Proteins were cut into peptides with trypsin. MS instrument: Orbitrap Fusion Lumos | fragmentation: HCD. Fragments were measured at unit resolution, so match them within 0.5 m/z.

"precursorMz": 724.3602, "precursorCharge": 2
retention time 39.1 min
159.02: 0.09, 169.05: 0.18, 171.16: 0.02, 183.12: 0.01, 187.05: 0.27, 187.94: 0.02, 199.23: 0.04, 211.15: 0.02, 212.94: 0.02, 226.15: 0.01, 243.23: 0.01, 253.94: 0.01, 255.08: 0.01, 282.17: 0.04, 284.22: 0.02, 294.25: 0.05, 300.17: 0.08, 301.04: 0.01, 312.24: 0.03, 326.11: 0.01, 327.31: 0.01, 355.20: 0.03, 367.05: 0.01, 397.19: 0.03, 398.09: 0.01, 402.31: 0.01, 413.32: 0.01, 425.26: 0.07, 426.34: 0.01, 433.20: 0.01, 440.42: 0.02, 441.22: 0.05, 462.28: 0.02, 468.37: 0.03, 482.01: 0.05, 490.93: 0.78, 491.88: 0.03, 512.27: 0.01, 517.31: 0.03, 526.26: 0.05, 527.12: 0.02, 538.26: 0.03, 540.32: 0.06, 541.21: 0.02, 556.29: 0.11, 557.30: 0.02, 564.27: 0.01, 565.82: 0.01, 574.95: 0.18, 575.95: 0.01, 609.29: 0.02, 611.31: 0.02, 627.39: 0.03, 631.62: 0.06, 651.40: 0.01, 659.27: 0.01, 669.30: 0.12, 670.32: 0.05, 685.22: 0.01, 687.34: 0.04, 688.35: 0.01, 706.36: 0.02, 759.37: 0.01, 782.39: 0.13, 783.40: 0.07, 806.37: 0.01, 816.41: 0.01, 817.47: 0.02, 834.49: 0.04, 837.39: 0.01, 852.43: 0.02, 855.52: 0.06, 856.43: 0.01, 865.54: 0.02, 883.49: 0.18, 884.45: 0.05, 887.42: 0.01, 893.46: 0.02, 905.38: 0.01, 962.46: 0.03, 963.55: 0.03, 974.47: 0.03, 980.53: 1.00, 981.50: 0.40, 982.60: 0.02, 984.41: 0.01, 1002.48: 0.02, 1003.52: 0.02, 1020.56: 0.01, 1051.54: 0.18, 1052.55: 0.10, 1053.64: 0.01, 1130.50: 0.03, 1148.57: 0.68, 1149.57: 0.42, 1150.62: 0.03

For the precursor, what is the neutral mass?
1446.706 Da, which is the difference m/z − 1.00728 multiplied by 2.

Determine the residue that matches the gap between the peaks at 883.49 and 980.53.
Gap of 97.04 observed, consistent with residue mass 97.05 for proline (P).

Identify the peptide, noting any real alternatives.
#1 GELPAPTIEDMFK	confident, 99%

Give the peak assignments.
y2: 294.25
y3: 425.26
y4: 540.32
y5: 669.30
y6: 782.39
y7: 883.49
y8: 980.53
y8++: 490.93
y9: 1051.54
y9++: 526.26
y10: 1148.57
y10++: 574.95
b2: 187.05
b3: 300.17
b4: 397.19
b5: 468.37
y8-H2O: 962.46
y10-H2O: 1130.50
b2-H2O: 169.05
b3-H2O: 282.17
a2: 159.02
b4 isotope: 398.09
y3 isotope: 426.34
y4 isotope: 541.21
y5 isotope: 670.32
y6 isotope: 783.40
y7 isotope: 884.45
y8 isotope: 981.50
y9 isotope: 1052.55
y10 isotope: 1149.57

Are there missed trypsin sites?
None.

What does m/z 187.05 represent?
Assignment for m/z 187.05: b2, i.e. the first 2 residues (GE), charge 1+.